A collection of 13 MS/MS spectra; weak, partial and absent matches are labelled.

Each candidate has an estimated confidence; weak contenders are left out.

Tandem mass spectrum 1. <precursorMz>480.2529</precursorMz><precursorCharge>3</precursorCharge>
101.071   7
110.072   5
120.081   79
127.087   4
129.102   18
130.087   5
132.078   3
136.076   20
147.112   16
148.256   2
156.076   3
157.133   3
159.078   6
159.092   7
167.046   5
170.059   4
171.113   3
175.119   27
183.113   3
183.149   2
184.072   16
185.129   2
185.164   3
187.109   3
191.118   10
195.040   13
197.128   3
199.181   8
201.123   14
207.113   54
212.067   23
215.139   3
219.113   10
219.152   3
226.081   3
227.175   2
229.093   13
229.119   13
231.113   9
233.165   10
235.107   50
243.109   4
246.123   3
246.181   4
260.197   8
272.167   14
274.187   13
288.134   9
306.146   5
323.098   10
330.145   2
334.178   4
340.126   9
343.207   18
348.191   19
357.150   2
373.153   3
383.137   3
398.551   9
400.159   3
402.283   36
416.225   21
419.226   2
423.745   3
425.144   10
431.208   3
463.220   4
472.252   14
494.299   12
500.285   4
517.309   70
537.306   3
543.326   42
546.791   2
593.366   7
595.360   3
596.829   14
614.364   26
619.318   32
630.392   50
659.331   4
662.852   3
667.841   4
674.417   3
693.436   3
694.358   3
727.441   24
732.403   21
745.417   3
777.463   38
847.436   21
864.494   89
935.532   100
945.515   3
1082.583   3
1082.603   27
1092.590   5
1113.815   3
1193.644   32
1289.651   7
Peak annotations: no assignments
Best hit: not identified

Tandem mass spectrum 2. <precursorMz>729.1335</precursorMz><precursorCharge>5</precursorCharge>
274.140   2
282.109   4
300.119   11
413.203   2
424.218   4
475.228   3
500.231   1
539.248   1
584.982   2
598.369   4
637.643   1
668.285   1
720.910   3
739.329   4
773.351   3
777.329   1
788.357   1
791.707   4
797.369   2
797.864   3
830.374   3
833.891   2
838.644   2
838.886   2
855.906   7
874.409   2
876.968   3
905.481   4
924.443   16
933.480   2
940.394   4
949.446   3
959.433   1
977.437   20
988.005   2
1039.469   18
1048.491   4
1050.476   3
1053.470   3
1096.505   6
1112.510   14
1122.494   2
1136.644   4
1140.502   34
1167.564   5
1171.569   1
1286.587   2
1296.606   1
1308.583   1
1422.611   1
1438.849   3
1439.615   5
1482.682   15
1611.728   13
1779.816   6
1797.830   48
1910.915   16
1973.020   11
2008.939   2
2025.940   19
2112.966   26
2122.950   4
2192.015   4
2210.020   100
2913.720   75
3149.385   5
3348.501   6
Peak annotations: no assignments
Best hit: unknown

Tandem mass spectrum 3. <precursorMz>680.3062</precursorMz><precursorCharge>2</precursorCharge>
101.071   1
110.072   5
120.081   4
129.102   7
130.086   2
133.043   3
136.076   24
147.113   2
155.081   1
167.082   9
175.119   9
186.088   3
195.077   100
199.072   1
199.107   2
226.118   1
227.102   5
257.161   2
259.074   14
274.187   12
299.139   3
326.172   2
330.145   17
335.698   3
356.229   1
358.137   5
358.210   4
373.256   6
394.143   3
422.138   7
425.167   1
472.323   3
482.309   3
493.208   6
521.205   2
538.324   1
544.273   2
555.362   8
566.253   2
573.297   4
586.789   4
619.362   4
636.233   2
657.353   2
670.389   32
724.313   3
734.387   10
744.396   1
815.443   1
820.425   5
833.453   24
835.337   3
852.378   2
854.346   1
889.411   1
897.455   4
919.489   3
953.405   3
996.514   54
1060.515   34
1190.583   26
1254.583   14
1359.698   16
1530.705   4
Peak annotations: no assignments
Best hit: not identified

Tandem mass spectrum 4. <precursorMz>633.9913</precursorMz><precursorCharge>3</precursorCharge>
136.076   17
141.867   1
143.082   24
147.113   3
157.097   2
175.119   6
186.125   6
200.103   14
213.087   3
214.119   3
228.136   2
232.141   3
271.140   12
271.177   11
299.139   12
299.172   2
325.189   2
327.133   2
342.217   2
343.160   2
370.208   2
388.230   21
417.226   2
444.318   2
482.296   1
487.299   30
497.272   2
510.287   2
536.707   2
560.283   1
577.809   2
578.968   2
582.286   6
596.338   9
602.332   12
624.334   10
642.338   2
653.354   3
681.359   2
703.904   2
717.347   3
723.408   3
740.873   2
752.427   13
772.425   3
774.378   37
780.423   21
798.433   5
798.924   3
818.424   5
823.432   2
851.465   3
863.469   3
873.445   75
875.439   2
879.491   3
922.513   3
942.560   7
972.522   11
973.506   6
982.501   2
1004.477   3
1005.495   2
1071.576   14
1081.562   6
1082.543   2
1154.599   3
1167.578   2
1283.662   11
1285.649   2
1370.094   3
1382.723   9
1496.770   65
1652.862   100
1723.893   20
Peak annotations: no assignments
Best hit: none found

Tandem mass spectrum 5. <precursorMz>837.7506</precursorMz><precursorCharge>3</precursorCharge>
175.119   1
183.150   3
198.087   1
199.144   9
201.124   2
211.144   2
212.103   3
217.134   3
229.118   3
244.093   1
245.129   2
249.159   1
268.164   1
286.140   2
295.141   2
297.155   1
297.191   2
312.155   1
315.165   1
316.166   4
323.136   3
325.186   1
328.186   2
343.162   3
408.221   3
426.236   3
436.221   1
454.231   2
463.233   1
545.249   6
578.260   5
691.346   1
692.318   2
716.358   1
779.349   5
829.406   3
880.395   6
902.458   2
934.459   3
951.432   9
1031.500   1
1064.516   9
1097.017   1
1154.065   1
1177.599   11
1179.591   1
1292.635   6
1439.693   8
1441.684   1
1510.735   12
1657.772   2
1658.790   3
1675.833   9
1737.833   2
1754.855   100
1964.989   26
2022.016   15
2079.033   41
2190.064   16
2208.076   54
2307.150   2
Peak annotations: 175.119 y1 +R, 716.358 y6, 408.221 y7^2 +V, 902.458 y8 +S, 286.140 b3 +GEV, 2208.076 y20-H2O, 2307.150 y21-H2O
Best hit: GEVSFAALQDLYDSLSVPDTDIR
Estimated confidence: 35%
Next best: none found

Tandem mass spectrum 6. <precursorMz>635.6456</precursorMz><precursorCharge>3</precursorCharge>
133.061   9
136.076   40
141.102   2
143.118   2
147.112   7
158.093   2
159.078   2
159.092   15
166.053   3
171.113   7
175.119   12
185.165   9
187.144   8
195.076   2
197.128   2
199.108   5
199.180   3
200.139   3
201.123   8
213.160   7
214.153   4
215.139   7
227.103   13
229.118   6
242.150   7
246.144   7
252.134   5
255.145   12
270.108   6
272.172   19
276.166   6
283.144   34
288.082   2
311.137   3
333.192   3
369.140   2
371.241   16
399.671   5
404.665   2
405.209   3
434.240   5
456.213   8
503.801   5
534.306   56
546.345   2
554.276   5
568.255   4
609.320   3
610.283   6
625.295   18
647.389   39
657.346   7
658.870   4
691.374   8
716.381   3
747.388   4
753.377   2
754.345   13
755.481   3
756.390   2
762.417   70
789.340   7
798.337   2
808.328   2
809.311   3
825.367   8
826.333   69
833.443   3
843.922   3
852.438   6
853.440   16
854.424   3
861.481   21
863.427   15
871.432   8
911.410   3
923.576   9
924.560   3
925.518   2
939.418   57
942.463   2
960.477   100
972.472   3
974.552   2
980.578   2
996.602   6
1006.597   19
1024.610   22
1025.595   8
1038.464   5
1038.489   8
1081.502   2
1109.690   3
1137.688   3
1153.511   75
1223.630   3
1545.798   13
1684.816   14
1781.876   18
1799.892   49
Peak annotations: no assignments
Best hit: not identified

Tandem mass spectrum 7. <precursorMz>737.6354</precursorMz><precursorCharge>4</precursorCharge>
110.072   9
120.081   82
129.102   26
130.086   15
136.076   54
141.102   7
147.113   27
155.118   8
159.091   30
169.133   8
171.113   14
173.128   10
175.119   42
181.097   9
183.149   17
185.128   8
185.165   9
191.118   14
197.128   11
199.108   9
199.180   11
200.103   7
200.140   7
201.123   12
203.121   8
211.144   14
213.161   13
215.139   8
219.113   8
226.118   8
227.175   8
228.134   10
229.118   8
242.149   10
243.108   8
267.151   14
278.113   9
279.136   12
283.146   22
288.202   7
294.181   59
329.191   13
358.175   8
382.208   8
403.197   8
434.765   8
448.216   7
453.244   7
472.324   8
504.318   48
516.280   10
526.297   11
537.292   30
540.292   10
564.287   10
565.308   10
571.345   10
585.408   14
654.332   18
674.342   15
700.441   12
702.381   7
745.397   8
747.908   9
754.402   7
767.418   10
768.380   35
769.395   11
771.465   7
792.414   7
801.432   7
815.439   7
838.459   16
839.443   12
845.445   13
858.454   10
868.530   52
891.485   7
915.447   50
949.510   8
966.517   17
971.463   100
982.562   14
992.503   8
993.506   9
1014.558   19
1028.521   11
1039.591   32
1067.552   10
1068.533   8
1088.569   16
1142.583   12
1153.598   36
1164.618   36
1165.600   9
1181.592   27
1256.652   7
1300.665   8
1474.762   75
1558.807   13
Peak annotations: 175.119 y1 +R, 537.292 y4 +PQH, 674.342 y5 +H, 745.397 y6 +A, 858.454 y7 +L, 1088.569 y9 +TE, 815.439 y14^2, 564.287 b5, 1300.665 b13-H2O, 219.113 a2, 110.072 immonium H, 120.081 immonium F
Best hit: VM(ox)LGFGNSLAQIASPMLLTELAHPQHR
Estimated confidence: 60%
Next best: VMLGFGNSLAQIASPM(ox)LLTELAHPQHR, probability 30%
The fragments leave the site open.

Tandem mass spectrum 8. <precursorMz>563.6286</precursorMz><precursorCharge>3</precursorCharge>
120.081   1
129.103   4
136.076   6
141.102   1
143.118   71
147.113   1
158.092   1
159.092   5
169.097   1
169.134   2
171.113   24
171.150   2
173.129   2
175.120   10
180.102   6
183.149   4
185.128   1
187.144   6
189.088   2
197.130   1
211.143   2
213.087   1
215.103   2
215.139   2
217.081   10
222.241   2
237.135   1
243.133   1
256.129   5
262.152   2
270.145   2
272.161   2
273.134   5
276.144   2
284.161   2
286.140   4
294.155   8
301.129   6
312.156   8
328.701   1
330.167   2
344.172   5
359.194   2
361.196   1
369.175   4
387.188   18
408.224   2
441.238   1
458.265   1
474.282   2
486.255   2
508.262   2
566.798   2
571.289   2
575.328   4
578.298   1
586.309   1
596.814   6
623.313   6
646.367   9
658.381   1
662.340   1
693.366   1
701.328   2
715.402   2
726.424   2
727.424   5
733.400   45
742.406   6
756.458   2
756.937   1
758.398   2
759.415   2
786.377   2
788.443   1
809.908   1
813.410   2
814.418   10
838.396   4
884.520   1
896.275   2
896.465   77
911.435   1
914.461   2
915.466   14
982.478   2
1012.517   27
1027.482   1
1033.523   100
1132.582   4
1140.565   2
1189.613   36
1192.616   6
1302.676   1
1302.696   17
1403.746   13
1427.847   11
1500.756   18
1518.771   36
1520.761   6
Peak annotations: 175.120 y1 +R, 361.196 y2 +W, 474.282 y3 +L, 575.328 y4 +T, 646.367 y5 +A, 733.400 y6 +S, 896.465 y7 +Y, 1033.523 y8 +H, 1132.582 y9 +V, 566.798 y9^2, 1189.613 y10 +G, 1302.696 y11 +I, 1403.746 y12 +T, 1518.771 y13 +D, 171.113 b2 +AV, 286.140 b3 +D, 387.188 b4 +T, 158.092 y1-NH3, 344.172 y2-NH3, 508.262 y8-H2O^2, 586.309 y10-H2O^2, 693.366 y12-H2O^2, 1500.756 y13-H2O, 369.175 b4-H2O, 143.118 a2, 359.194 a4, 187.144 int(TI-CO), 189.088 int(DT-CO), 197.130 int(TI-H2O), 215.103 int(VD), 215.139 int(TI), 217.081 int(DT), 237.135 int(VH), 272.161 int(TIG), 273.134 int(HY-CO), 294.155 int(GVH), 301.129 int(HY), 312.156 int(DTI-H2O), 330.167 int(DTI), 136.076 immonium Y, 159.092 immonium W
Best hit: AVDTIGVHYSATLWR
Estimated confidence: 99%
Next best: none found
Modified residues: none

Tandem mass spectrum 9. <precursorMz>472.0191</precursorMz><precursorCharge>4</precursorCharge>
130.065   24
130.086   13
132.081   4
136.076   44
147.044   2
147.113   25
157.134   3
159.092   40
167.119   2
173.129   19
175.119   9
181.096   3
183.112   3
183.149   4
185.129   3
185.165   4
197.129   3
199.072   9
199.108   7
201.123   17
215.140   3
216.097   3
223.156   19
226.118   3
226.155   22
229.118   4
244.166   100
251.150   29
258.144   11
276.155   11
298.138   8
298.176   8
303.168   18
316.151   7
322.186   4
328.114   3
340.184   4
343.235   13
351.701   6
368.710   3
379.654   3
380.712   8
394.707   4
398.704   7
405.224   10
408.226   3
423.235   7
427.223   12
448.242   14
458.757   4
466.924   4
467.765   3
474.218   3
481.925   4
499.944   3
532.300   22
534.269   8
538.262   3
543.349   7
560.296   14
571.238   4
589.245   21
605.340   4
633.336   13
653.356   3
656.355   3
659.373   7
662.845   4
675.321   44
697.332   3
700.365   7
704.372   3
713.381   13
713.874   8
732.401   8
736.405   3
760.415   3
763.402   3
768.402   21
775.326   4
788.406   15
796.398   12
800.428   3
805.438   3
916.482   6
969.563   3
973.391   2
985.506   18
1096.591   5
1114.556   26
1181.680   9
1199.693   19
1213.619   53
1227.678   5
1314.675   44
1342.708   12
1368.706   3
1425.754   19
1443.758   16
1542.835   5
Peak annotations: 147.113 y1 +K, 244.166 y2 +P, 343.235 y3 +V, 543.349 y5 +TV, 969.563 y9, 251.150 b2 +HL, 322.186 b3 +A, 423.235 b4 +T, 560.296 b5 +H, 675.321 b6 +D, 788.406 b7 +I, 394.707 b7^2, 458.757 b8^2 +K, 1227.678 b11 +PTL, 1342.708 b12 +D, 448.242 b12^3, 1443.758 b13 +T, 481.925 b13^3, 1542.835 b14 +V, 130.086 y1-NH3, 226.155 y2-H2O, 405.224 b4-H2O, 1096.591 b10-H2O, 605.340 b11-H2O^2, 1425.754 b13-H2O, 713.381 b13-H2O^2, 713.874 b13-NH3^2, 763.402 b14-NH3^2, 223.156 a2, 532.300 a5, 760.415 a7, 1199.693 a11, 467.765 prec-NH3^4, 298.138 int(DTV-H2O), 316.151 int(DTV), 427.223 int(PTLD)
Best hit: HLATHDIKPTLDTVVPK
Estimated confidence: 99%
Next best: none found
Modified residues: none

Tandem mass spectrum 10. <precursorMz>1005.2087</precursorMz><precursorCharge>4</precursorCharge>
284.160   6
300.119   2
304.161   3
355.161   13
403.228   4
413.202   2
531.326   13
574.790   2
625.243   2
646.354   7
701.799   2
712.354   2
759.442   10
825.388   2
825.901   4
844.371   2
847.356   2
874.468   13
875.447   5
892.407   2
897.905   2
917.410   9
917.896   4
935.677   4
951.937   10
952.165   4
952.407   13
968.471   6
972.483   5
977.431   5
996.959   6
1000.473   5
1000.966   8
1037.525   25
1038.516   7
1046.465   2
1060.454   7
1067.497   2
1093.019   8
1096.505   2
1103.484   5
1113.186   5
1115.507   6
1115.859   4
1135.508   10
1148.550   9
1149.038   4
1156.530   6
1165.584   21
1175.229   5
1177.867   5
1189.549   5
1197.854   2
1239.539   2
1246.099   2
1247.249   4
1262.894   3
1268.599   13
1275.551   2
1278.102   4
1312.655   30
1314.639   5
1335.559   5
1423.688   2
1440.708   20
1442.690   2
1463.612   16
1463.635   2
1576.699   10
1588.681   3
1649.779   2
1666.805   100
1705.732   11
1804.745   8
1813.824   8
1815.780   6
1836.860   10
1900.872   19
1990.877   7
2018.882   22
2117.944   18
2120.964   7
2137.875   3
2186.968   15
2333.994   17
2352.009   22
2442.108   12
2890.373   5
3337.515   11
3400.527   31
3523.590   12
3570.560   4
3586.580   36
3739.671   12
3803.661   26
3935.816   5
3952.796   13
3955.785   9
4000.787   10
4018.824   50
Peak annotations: 304.161 y2 +ER, 403.228 y3 +V, 531.326 y4 +K, 646.354 y5 +D, 759.442 y6 +I, 874.468 y7 +D, 1037.525 y8 +Y, 1165.584 y9 +Q, 1312.655 y10 +F, 1440.708 y11 +Q, 1666.805 y13 +PE, 1813.824 y14 +M(ox), 1900.872 y15 +S, 1000.473 y16^2 +V, 1093.019 y18^2 +GQ, 2442.108 y20 +EQ, 1278.102 y21^2 +L, 1067.497 y27^3, 1096.505 y28^3 +S, 1115.507 y29^3 +G, 1239.539 y33^3, 3803.661 y34 +S, 1335.559 b14, 1463.612 b15 +Q, 1576.699 b16 +L, 1705.732 b17 +E, 917.410 b18^2 +Q, 2018.882 b20 +GQ, 2117.944 b21 +V, 2352.009 b23 +SM(ox), 1148.550 y9-NH3, 574.790 y9-NH3^2, 1423.688 y11-NH3, 712.354 y11-NH3^2, 1649.779 y13-NH3, 825.388 y13-NH3^2, 968.471 y16-CH4SO^2, 1246.099 y21-CH4SO^2, 3523.590 y32-CH4SO, 3570.560 y32-NH3, 3739.671 y34-CH4SO, 284.160 b3-H2O, 413.202 b4-H2O, 844.371 b17-H2O^2, 1815.780 b18-H2O, 2186.968 b22-H2O, 2333.994 b23-H2O, 1990.877 a20, 1000.966 prec-NH3^4, 355.161 int(PEQ)
Best hit: LTSEGEGGSGHDAHQLEQGQVSM(ox)PEQFQYDIDKVER
Estimated confidence: 99%
Next best: none found
Modified residues: oxidation on M23

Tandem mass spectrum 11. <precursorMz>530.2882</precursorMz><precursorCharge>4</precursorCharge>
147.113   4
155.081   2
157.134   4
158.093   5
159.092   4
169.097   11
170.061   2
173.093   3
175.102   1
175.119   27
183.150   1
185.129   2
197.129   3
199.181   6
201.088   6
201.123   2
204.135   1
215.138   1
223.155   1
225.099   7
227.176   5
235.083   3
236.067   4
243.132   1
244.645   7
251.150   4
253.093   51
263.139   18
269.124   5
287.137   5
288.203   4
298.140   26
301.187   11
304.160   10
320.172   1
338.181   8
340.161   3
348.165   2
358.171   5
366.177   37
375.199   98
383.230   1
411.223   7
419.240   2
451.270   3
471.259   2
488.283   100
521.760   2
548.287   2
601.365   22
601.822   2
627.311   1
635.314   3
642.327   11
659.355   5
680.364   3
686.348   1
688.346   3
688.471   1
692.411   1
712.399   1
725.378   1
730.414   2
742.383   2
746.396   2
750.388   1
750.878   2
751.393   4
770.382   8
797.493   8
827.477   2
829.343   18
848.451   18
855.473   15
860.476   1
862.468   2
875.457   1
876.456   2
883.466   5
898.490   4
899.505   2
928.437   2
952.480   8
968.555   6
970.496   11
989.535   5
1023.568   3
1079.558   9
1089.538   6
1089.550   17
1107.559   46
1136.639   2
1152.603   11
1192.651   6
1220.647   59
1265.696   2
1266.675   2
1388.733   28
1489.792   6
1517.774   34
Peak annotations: 175.119 y1 +R, 304.160 y2 +E, 375.199 y3 +A, 488.283 y4 +L, 244.645 y4^2, 601.365 y5 +I, 301.187 y5^2, 730.414 y6 +E, 898.490 y8 +PA, 253.093 b2 +DH, 366.177 b3 +I, 642.327 b5 +YL, 770.382 b6 +Q, 883.466 b7 +L, 970.496 b8 +S, 1107.559 b9 +H, 1220.647 b10 +L, 659.355 b11^2 +P, 1388.733 b12 +A, 1517.774 b13 +E, 158.093 y1-NH3, 287.137 y2-NH3, 358.171 y3-NH3, 471.259 y4-NH3, 712.399 y6-H2O, 235.083 b2-H2O, 348.165 b3-H2O, 952.480 b8-H2O, 1089.550 b9-H2O, 601.822 b10-H2O^2, 750.388 b13-H2O^2, 750.878 b13-NH3^2, 225.099 a2, 338.181 a3, 742.383 a6, 855.473 a7, 1079.558 a9, 1192.651 a10, 157.134 int(LA-CO), 169.097 int(PA), 173.093 int(AE-CO), 185.129 int(LA), 199.181 int(IL-CO), 201.088 int(AE), 201.123 int(LS), 215.138 int(EI-CO), 223.155 int(HI-CO), 227.176 int(IL), 243.132 int(EI), 251.150 int(HI), 298.140 int(PAE), 411.223 int(LPAE), 419.240 int(HLPA)
Best hit: DHIYLQLSHLPAEILAER
Estimated confidence: 99%
Next best: none found
Modified residues: none

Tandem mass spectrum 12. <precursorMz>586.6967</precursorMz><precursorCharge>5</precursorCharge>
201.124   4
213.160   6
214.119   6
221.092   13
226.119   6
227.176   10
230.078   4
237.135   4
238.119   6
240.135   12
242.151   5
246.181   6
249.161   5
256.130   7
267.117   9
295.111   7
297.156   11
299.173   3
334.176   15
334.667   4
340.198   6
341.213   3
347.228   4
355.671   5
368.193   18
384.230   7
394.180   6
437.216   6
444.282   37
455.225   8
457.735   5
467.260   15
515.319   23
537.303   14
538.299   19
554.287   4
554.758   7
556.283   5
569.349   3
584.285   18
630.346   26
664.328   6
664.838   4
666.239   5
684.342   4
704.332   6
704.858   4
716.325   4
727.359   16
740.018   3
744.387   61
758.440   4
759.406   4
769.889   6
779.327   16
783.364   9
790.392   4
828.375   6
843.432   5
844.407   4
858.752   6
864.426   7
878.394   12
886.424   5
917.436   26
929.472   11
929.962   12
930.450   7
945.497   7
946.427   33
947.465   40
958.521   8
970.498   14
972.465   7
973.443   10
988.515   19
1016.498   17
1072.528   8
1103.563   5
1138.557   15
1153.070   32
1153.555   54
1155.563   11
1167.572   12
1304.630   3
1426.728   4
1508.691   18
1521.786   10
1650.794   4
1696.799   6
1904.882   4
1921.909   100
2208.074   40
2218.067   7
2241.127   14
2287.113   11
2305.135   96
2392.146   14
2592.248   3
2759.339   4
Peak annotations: 246.181 y2 +VK, 537.303 y5 +GSF, 1167.572 y11, 584.285 y11^2, 1304.630 y12 +H, 1696.799 y15 +YTQ, 1921.909 y17 +PQ, 2208.074 y20 +SAK, 2305.135 y21 +P, 1153.070 y21^2, 2392.146 y22 +S, 864.426 y25^3 +AGA, 2759.339 y27 +PA, 467.260 b6, 538.299 b7 +A, 1904.882 y17-NH3, 1016.498 y18-H2O^2, 2241.127 y21-CH4SO, 2287.113 y21-H2O, 238.119 int(ASP-H2O), 240.135 int(APA), 242.151 int(AIG), 256.130 int(ASP), 297.156 int(PAAG), 334.176 int(SFV), 368.193 int(PAAGA), 455.225 int(PAAGAS)
Best hit: VAPAAGASPSAKPQYTQHPM(ox)SDAIGSFVK
Estimated confidence: 90%
Next best: none found
Modified residues: oxidation on M20

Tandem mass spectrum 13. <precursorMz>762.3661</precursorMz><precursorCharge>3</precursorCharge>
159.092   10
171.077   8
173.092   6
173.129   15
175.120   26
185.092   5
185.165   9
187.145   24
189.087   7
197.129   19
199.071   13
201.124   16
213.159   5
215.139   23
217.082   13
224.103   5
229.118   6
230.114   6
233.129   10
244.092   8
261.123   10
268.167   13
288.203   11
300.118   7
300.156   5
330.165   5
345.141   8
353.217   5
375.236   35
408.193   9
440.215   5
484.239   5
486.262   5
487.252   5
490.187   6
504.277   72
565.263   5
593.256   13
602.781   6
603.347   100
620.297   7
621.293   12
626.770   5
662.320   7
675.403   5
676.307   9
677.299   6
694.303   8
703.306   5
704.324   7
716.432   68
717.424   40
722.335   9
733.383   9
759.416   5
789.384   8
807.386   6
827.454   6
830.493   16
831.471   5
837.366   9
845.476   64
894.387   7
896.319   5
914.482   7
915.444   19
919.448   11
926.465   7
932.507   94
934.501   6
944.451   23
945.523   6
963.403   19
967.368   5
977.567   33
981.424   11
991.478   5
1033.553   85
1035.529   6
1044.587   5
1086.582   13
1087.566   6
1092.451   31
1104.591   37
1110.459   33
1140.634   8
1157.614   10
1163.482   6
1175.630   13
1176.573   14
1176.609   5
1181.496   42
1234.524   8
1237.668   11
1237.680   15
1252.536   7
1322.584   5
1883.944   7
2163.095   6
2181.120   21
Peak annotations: 175.120 y1 +R, 288.203 y2 +L, 375.236 y3 +S, 504.277 y4 +E, 603.347 y5 +V, 716.432 y6 +L, 845.476 y7 +E, 932.507 y8 +S, 1033.553 y9 +T, 1104.591 y10 +A, 1175.630 y11 +A, 215.139 b2 +LT, 621.293 b6, 722.335 b7 +T, 837.366 b8 +D, 894.387 b9 +G, 981.424 b10 +S, 1110.459 b11 +E, 1181.496 b12 +A, 1252.536 b13 +A, 487.252 y4-NH3, 1086.582 y10-H2O, 1087.566 y10-NH3, 1157.614 y11-H2O, 197.129 b2-H2O, 268.167 b3-H2O, 440.215 b5-H2O, 704.324 b7-H2O, 963.403 b10-H2O, 1092.451 b11-H2O, 1163.482 b12-H2O, 1234.524 b13-H2O, 187.145 a2, 171.077 int(TS-H2O), 173.092 int(TA), 173.129 int(SL-CO), 185.165 int(LV-CO), 189.087 int(TS), 199.071 int(TD-H2O), 201.124 int(SL), 213.159 int(LV), 217.082 int(TD), 229.118 int(VE), 230.114 int(TAG), 244.092 int(AGD), 330.165 int(SEL), 345.141 int(TAGD)
Best hit: LTAGDYTDGSEAATSELVESLR
Estimated confidence: 99%
Next best: none found
Modified residues: none

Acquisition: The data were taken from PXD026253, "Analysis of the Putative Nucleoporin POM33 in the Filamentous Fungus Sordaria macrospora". The material is from Sordaria macrospora. Mycelium grown 3 d in liquid BMM; anti-TagRFP-T immunoprecipitation on Protein G Dynabeads; SDS-PAGE, lanes cut into 4 pieces, tryptic in-gel digestion, C18 StageTips; nanoLC C18 94 min gradient, Q Exactive HF, top10 HCD DDA; MaxQuant LFQ. The digest was prepared with trypsin. These spectra were measured on Q Exactive HF. Fragment m/z values are singly charged equivalents where a charge could be assigned, and as recorded otherwise.